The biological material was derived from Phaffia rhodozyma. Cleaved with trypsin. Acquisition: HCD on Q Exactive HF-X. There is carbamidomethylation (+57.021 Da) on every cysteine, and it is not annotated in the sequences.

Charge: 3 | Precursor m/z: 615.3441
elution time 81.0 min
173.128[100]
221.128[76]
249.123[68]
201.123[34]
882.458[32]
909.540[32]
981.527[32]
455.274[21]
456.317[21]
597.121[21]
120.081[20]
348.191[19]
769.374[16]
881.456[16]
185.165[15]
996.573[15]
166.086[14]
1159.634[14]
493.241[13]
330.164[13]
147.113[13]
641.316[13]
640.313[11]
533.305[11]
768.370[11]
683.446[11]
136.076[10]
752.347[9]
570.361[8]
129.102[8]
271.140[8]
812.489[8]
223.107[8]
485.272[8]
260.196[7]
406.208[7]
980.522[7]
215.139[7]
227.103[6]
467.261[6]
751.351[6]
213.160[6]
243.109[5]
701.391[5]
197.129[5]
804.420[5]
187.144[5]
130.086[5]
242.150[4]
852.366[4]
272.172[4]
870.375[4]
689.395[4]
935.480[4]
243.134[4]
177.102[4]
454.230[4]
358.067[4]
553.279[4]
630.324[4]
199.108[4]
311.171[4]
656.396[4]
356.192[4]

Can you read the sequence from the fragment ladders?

The precursor is at m/z 615.3441, its charge is 3+, and its neutral mass is 1843.010 Da.

In the y series, reading runs from the C-terminus and begins at water plus a proton (19.018):
y1 147.113: +128.095 = K
y2 260.196: +113.083 = L/I
y4 456.317: +196.121 = maybe P + V; order not shown
y5 570.361: +114.044 = N
y6 683.446: +113.085 = L/I
y7 812.489: +129.043 = E
y8 909.540: +97.051 = P
y9 996.573: +87.033 = S
y10 1159.634: +163.061 = Y
How far from the last y ion to MH+? 684.38 = an unassigned stretch

In the b series, reading runs from the N-terminus and begins at a proton (1.007):
b2 201.123: +200.116 = maybe L/I + S, or T + V; order not shown
b3 330.164: +129.041 = E
b(n) 935.480: +605.316 = an unassigned stretch

Joining the ladders at b 330.164 and y 1159.634: 355.23 = an unassigned stretch

Reading, N- to C-terminus: [200.116 Da]E[355.23 Da]YSPELN[196.121 Da]LK (unresolved stretches are given as masses). I and L are not distinguished.

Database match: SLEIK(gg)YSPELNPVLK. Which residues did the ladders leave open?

Gap 200.116 -> SL (200.116)
Gap 355.23 -> IK(gg) (355.222)
Gap 196.121 -> PV (196.121)
Peptide mass: 1843.009 Da (calculated).

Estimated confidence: 99%
Explained peaks: 129.10 -> y1-H2O, 130.09 -> y1-NH3, 136.08 -> immonium Y, 147.11 -> y1, 173.13 -> a2, 201.12 -> b2, 260.20 -> y2, 311.17 -> int. NPV, 330.16 -> b3, 454.23 -> int. PELN, 455.27 -> y8^2+, 456.32 -> y4, 467.26 -> int. EIK(gg)-H2O, 485.27 -> int. EIK(gg), 493.24 -> int. K(gg)YS, 570.36 -> y5, 683.45 -> y6, 701.39 -> y11^2+, 812.49 -> y7, 909.54 -> y8, 935.48 -> b7, 996.57 -> y9, 1159.63 -> y10
Probably mixed in: TFVIQSGFAMK [z=2] - 249.12 -> b2, 348.19 -> b3, 553.28 -> y5, 640.31 -> y6, 768.37 -> y7, 881.46 -> y8, 980.52 -> y9